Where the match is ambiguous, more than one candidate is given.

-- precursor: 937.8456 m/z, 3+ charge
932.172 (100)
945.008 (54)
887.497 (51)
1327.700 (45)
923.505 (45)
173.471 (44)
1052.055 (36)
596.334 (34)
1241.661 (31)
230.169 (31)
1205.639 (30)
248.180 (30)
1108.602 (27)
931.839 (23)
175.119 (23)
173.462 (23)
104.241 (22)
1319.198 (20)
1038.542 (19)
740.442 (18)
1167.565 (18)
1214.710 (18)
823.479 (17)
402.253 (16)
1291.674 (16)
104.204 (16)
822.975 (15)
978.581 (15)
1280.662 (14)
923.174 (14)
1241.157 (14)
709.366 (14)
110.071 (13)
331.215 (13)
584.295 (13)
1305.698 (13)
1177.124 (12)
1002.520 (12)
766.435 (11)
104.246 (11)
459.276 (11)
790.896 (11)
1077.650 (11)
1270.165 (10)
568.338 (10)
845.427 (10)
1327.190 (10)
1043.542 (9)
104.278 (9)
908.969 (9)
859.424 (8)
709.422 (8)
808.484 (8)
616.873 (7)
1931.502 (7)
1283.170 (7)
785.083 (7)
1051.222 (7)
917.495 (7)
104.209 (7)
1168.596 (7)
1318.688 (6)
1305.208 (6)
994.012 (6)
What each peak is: 175.119 -> y1 +R, 740.442 -> y7, 766.435 -> y13^2+, 822.975 -> y14^2+ +I, 887.497 -> y15^2+ +E, 945.008 -> y16^2+ +D, 1002.520 -> y17^2+ +D, 1052.055 -> y18^2+ +V, 1108.602 -> y19^2+ +I, 1177.124 -> y20^2+ +H, 785.083 -> y20^3+, 331.215 -> b1 +[+229.1629]-T, 402.253 -> b2 +A, 459.276 -> b3 +G, 596.334 -> b4 +H, 709.422 -> b5 +I, 808.484 -> b6 +V, 923.505 -> b7 +D, 1038.542 -> b8 +D, 1167.565 -> b9 +E, 584.295 -> b9^2+, 1280.662 -> b10 +I, 709.366 -> b11^2+ +H, 790.896 -> b12^2+ +Y, 859.424 -> b13^2+ +H, 908.969 -> b14^2+ +V, 1205.639 -> b19^2+, 1241.157 -> b20^2+ +A, 1319.198 -> b22^2+ +GV, 978.581 -> y9-17, 1077.650 -> y10-17, 1214.710 -> y11-17, 994.012 -> y17-17^2+, 1043.542 -> y18-17^2+, 568.338 -> a4, 931.839 -> p-18^3+, 932.172 -> p-17^3+, 110.071 -> immonium H, 230.169 -> intact tag, 823.479 -> y14^2+ isotope, 1241.661 -> b20^2+ isotope
Call: [+229.1629]-TAGHIVDDEIHYHVVRPLQAGVR
Confidence: confident
Modifications: a TMT 6/10/11-plex tag on the N-terminus
Chemical formula: C122[13C]4H200N37[15N]O35
Monoisotopic mass: 2810.5143 Da
Matched intensity: 72%
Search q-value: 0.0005
Measured neutral mass: 2810.515 Da

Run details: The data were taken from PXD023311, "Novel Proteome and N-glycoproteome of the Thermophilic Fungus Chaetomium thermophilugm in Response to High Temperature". Sample origin: Thermochaetoides thermophila. The sample: strain: CGMCC 3.17990; material: mycelium; medium: CCM medium; time: 3 days growth; temperature: 30, 50 and 55 °C mixed in one TMT set; fraction: 16. Proteins were proteolysed with trypsin. Acquisition details: instrument Q Exactive Plus, fragmentation HCD.